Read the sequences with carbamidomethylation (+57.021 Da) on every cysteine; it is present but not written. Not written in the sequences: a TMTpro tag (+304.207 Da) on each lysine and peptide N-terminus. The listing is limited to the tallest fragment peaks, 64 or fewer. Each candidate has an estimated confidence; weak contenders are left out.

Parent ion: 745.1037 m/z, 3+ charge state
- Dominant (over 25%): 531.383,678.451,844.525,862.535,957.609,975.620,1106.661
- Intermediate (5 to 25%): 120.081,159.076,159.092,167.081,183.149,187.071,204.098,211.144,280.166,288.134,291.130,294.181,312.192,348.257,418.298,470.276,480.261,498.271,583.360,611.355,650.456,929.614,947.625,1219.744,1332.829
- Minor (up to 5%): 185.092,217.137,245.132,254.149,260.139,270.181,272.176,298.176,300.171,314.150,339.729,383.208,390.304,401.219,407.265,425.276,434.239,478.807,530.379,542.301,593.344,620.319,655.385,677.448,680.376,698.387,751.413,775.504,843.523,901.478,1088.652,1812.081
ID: IIFPSIMLLPLTWLSAN
Match confidence: 99%
Formula: C102[13C]7H174N20[15N]2O25S
Monoisotopic mass: 2232.2917 Da
Error: -1.1 ppm
Cleavages seen: 11 of 16
Precursor neutral mass: 2232.289 Da
Termini: one end was not made by the enzyme
Peak labels: 204.098 y2 | 291.130 y3 | 901.478 y8 | 418.298 b1 | 531.383 b2 | 678.451 b3 | 775.504 b4 | 862.535 b5 | 975.620 b6 | 1106.661 b7 | 1219.744 b8 | 1332.829 b9 | 187.071 y2-NH3 | 844.525 b5-H2O | 957.609 b6-H2O | 1088.652 b7-H2O | 1812.081 b13-H2O | 390.304 a1 | 650.456 a3 | 947.625 a6 | 159.076 int. SA | 167.081 int. PS-H2O | 183.149 int. LP-CO | 185.092 int. PS | 211.144 int. LP | 217.137 int. IM-CO | 245.132 int. IM | 260.139 int. TW-CO | 272.176 int. WL-CO | 280.166 int. PSI-H2O | 288.134 int. TW | 294.181 int. PLT-H2O | 298.176 int. PSI | 300.171 int. WL | 312.192 int. PLT | 383.208 int. LTW-H2O | 401.219 int. LTW | 425.276 int. LPLT | 498.271 int. PLTW | 542.301 int. PSIML | 611.355 int. PLTWL | 655.385 int. PSIMLL | 698.387 int. PLTWLS | 120.081 immonium F | 159.092 immonium W

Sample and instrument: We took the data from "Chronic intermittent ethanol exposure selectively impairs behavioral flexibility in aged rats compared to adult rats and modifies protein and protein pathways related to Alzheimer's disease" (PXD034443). Taxonomy: Rattus norvegicus. Sample details: material: hippocampus; time: young adult (8 weeks old at start); tmt mix: ethanol gavage and water gavage rats; fraction: 20. The digestion used trypsin. Spectra from Q Exactive HF.